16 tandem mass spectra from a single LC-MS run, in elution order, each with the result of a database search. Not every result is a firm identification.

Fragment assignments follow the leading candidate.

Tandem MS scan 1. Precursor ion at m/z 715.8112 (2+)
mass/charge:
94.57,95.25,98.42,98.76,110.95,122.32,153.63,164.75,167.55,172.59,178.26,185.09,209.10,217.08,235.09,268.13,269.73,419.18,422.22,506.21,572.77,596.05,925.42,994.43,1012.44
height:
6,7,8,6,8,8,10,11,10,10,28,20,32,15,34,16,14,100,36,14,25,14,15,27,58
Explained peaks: 185.09 [internal SP] | 209.10 [b2] | 217.08 [y2-H2O] | 235.09 [y2] | 419.18 [y4] | 422.22 [b4] | 506.21 [y5] | 925.42 [b9] | 994.43 [b10-H2O] | 1012.44 [b10]
Proposed peptide: AHNVSTSNNSPSTD
How sure: fairly confident
Modifications: none; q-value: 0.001; Order taken from the database: A1-H2, N3-V4, S5-N9, P11-S12, T13-D14

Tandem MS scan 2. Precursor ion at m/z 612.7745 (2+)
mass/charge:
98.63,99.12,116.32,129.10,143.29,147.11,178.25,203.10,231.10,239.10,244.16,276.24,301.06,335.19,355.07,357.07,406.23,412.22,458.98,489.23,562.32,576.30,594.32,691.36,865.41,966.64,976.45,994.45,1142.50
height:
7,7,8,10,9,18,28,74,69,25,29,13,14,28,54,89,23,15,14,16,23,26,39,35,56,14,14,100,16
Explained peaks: 129.10 [y1-H2O] | 147.11 [y1] | 203.10 [a2] | 231.10 [b2] | 335.19 [y3] | 406.23 [y4] | 562.32 [y5] | 691.36 [y6] | 865.41 [y7] | 976.45 [y8-H2O] | 994.45 [y8]
Proposed peptide: TEEC[+71.0371]EK[+27.9949]ASTK
How sure: tentative

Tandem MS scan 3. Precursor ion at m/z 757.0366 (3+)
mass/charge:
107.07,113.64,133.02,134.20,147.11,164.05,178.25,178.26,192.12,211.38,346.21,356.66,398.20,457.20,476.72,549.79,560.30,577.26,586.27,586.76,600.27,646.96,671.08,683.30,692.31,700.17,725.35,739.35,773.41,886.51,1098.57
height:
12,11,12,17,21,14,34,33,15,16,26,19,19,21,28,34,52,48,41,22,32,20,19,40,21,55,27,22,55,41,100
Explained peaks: nothing assigned
Proposed peptide: not identified

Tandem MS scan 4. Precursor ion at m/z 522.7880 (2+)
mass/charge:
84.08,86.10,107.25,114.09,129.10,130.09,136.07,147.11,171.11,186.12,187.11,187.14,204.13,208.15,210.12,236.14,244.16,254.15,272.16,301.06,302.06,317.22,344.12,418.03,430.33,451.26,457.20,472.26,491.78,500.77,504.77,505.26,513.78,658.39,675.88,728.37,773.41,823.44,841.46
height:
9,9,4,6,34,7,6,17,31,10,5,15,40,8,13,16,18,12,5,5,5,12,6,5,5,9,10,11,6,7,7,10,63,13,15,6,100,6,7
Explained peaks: 84.08 [Imm-K-NH3] | 86.10 [Imm-L/I] | 129.10 [y1-H2O] | 130.09 [y1-NH3] | 147.11 [y1] | 171.11 [internal LG] | 186.12 [y2-H2O] | 187.11 [y2-NH3] | 204.13 [y2] | 244.16 [a2] | 254.15 [b2-H2O] | 272.16 [b2] | 317.22 [y3] | 344.12 [internal DNN] | 451.26 [y8 2+] | 457.20 [internal DNNL] | 513.78 [parent-H2O 2+] | 658.39 [y6] | 728.37 [b6] | 773.41 [y7] | 823.44 [b7-H2O] | 841.46 [b7]
Proposed peptide: [+42.0106]-TKDNNLLGK
How sure: fairly confident
Modifications: acetylation on the N-terminus; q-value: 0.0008; Order taken from the database: N4-L6

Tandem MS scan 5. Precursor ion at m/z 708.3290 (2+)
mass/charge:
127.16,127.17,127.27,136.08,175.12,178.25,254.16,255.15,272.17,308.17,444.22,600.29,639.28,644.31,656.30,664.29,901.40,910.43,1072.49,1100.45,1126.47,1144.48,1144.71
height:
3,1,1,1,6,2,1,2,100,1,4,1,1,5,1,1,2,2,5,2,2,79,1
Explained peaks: 175.12 [y1] | 254.16 [y2-H2O] | 255.15 [y2-NH3] | 272.17 [y2] | 444.22 [internal DTAR] | 656.30 [internal PDTARD] | 910.43 [y8-NH3] | 1126.47 [b12-H2O] | 1144.48 [b12]
Proposed peptide: GGESGTPDTARDPR
How sure: tentative

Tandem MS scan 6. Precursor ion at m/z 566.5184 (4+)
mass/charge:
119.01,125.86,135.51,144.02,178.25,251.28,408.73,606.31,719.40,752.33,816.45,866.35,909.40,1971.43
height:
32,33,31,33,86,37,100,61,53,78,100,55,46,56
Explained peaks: 606.31 [y4] | 719.40 [y5] | 909.40 [b7]
Proposed peptide: YQNLNEFDRSM[+15.9949]QLC[+71.0371]EKR picked at isotope +2
How sure: doubtful

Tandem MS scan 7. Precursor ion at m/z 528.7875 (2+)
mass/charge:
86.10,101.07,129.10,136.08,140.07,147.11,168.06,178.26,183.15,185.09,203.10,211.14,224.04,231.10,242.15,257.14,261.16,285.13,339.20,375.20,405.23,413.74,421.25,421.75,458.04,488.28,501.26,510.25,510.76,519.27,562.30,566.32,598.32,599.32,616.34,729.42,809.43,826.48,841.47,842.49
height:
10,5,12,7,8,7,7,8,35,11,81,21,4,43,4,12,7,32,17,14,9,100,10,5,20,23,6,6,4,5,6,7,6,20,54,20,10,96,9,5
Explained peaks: 86.10 [Imm-L/I] | 101.07 [Imm-Q] | 129.10 [y1-H2O] | 147.11 [y1] | 183.15 [internal PI-CO] | 203.10 [a2] | 211.14 [internal PI] | 231.10 [b2] | 261.16 [y2] | 339.20 [internal PIQ] | 375.20 [y3] | 405.23 [y7-NH3 2+] | 413.74 [y7 2+] | 488.28 [y4] | 599.32 [y5-NH3] | 616.34 [y5] | 729.42 [y6] | 826.48 [y7]
Proposed peptide: TEPIQLNNK
How sure: confident
Modifications: none; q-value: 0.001; Order taken from the database: T1-E2

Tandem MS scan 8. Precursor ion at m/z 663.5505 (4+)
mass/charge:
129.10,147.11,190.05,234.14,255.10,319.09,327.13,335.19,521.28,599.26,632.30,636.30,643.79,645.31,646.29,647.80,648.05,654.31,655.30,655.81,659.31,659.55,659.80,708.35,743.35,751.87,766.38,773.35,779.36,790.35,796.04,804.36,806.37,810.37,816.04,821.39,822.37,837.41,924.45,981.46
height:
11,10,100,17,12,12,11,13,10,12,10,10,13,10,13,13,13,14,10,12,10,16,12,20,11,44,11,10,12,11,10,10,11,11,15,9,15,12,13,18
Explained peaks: 129.10 [y1-H2O] | 147.11 [y1] | 234.14 [y2] | 335.19 [y3] | 766.38 [y7] | 806.37 [b22 3+] | 837.41 [y8] | 924.45 [y9] | 981.46 [y10]
Proposed peptide: M[+15.9949]ESQQLSN[+0.9840]YPHISHGSAC[+71.0371]ASVTSK picked at isotope +1
How sure: tentative
Competing matches: M[+15.9949]ESQ[+0.9840]QLSNYPHISHGSAC[+71.0371]ASVTSK picked at isotope +1 (doubtful); M[+15.9949]ESQQ[+0.9840]LSNYPHISHGSAC[+71.0371]ASVTSK picked at isotope +1 (doubtful)

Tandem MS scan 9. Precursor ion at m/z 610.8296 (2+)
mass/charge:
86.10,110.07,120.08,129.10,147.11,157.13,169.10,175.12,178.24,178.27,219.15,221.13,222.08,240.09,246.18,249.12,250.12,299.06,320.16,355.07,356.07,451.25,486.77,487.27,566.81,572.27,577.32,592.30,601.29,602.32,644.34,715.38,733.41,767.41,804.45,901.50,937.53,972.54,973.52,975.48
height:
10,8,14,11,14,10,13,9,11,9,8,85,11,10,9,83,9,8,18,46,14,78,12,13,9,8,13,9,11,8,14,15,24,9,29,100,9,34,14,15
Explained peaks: 120.08 [Imm-F] | 129.10 [y1-H2O] | 147.11 [y1] | 169.10 [internal AP] | 221.13 [a2] | 246.18 [y2] | 249.12 [b2] | 320.16 [b3] | 451.25 [y9 2+] | 486.77 [y10 2+] | 487.27 [y10 2+ 13C] | 577.32 [y5] | 602.32 [parent-NH3 2+] | 644.34 [b7] | 733.41 [y7] | 804.45 [y8] | 901.50 [y9] | 972.54 [y10] | 975.48 [b10]
Proposed peptide: TFAPAGVTTEVK
How sure: confident
Modifications: none; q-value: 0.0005; Order taken from the database: T1-F2, G6-V7, T8-E10

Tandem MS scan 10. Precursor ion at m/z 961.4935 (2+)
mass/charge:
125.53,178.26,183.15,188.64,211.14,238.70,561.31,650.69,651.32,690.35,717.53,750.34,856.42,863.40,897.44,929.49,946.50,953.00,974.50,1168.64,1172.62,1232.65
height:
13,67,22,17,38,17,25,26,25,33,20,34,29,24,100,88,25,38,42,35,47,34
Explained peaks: 183.15 [a2] | 211.14 [b2] | 561.31 [b6] | 690.35 [b7] | 750.34 [y7] | 856.42 [y18 2+] | 929.49 [parent-CH4SO 2+] | 946.50 [a11] | 974.50 [b11] | 1172.62 [b13] | 1232.65 [y13]
Proposed peptide: PLVGGHEGAGVVVGM[+15.9949]GENVK
How sure: fairly confident
Modifications: oxidation on M15; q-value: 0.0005; Order taken from the database: P1-L2, V3-H6, G8-V11, G14-K20

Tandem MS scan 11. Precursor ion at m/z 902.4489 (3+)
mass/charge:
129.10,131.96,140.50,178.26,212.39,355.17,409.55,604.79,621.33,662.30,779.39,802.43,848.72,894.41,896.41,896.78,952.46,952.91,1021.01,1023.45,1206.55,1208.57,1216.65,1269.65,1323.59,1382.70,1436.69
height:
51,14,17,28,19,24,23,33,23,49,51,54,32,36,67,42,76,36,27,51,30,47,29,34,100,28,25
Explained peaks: 604.79 [y11 2+] | 662.30 [y12 2+] | 779.39 [y7] | 802.43 [b6] | 894.41 [y8] | 896.78 [parent-NH3 3+] | 952.46 [y17 2+] | 1023.45 [y9] | 1208.57 [y11] | 1269.65 [b10] | 1323.59 [y12] | 1436.69 [y13]
Proposed peptide: FKELFHPEQLIN[+0.9840]GKEDAANNYAR
How sure: fairly confident
Modifications: deamidation on N12; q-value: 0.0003; Order taken from the database: F1-H6, P7-L10, G13-K14, A17-R23

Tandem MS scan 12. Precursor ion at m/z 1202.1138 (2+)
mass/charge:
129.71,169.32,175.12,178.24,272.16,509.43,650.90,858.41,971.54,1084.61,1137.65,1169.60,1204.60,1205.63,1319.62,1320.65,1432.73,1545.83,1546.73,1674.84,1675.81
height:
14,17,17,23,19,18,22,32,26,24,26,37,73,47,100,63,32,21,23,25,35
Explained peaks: 175.12 [y1] | 272.16 [b3] | 858.41 [b8] | 1084.61 [b10] | 1204.60 [y11] | 1319.62 [y12] | 1432.73 [y13] | 1545.83 [y14] | 1674.84 [y15]
Proposed peptide: SALEAEKELLN[+0.9840]GQSAQGIITC[+71.0371]R
How sure: fairly confident

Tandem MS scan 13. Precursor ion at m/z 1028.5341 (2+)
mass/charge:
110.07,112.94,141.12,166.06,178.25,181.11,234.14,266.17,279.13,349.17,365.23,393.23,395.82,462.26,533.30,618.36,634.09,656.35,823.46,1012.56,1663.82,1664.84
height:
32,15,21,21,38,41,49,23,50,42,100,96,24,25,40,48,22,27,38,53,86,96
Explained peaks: 110.07 [Imm-H] | 234.14 [y2] | 349.17 [y3] | 365.23 [a4] | 393.23 [b4] | 462.26 [y4] | 533.30 [y5] | 823.46 [b8] | 1663.82 [y15]
Proposed peptide: AIAHPSFVSIEEIEAIDSK
How sure: fairly confident
Modifications: none; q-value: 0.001; Order taken from the database: A1-H4, P5-V8, S9-E14, S18-K19

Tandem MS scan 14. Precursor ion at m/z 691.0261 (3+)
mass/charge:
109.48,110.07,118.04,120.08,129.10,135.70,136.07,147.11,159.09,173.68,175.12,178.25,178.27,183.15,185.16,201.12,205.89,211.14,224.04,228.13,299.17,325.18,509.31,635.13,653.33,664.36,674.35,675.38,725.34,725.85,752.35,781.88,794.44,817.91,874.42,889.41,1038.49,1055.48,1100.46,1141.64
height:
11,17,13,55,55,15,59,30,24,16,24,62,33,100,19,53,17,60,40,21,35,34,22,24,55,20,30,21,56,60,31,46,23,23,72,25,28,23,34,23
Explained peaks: 110.07 [Imm-H] | 120.08 [Imm-F] | 129.10 [y1-H2O] | 147.11 [y1] | 183.15 [a2] | 211.14 [b2] | 299.17 [internal INA] | 325.18 [internal PIN] | 509.31 [b5] | 653.33 [y17 3+] | 725.34 [y12 2+] | 725.85 [y12 2+ 13C] | 752.35 [y6] | 781.88 [y13 2+] | 794.44 [b8] | 874.42 [y15 2+] | 889.41 [y7]
Proposed peptide: IPINAIGDLQFHFQDNTK
How sure: fairly confident
Modifications: none; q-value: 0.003; Order taken from the database: N4-A5, G7-D8, L9-F11, F13-T17

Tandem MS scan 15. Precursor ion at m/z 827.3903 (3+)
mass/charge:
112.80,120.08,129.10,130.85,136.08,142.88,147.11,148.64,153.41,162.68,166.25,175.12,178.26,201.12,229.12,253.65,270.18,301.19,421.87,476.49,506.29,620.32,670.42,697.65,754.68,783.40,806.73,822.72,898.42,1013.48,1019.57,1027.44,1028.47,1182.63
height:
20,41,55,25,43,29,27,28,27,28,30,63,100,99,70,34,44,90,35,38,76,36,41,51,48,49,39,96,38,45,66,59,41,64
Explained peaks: 120.08 [Imm-F] | 136.08 [Imm-Y] | 175.12 [y1] | 201.12 [a2] | 229.12 [b2] | 253.65 [y4 2+] | 506.29 [y4] | 620.32 [y5] | 783.40 [y6] | 898.42 [y7] | 1027.44 [y8]
Proposed peptide: DIDDFKLTDFEIEDYNPHPR picked at isotope +1
How sure: fairly confident
Modifications: none; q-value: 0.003; Order taken from the database: D1-I2, D3-I12, P17-P19

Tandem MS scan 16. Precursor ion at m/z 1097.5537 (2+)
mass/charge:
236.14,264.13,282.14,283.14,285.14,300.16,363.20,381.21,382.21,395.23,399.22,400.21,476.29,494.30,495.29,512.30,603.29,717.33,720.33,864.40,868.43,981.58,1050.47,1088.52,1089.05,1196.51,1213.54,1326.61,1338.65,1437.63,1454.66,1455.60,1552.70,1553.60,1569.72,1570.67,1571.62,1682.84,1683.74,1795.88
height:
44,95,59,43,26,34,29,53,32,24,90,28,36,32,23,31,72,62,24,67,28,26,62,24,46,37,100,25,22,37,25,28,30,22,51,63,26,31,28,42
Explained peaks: 282.14 [b2-H2O] | 285.14 [internal HF] | 300.16 [b2] | 381.21 [b3-H2O] | 399.22 [b3] | 494.30 [b4-H2O] | 495.29 [b4-NH3] | 512.30 [b4] | 603.29 [y5] | 717.33 [y6] | 864.40 [y7] | 981.58 [b8] | 1050.47 [y8] | 1089.05 [parent-NH3 2+] | 1196.51 [y9-NH3] | 1213.54 [y9] | 1326.61 [y10] | 1437.63 [y11-NH3] | 1552.70 [y12-NH3] | 1569.72 [y12] | 1795.88 [y14]
Proposed peptide: EK[+42.0106]VLLDQIYWFNHFSNV
How sure: fairly confident
Modifications: acetylation on K2; Order taken from the database: E1-K2, D6-Q7, H13-V17

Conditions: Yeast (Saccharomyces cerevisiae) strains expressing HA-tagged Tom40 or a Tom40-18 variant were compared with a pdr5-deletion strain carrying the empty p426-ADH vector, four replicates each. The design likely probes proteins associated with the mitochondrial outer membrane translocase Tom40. Conditions of this sample: organism: Saccharomyces cerevisiae. Proteins were cut into peptides with trypsin. Fragmented using HCD.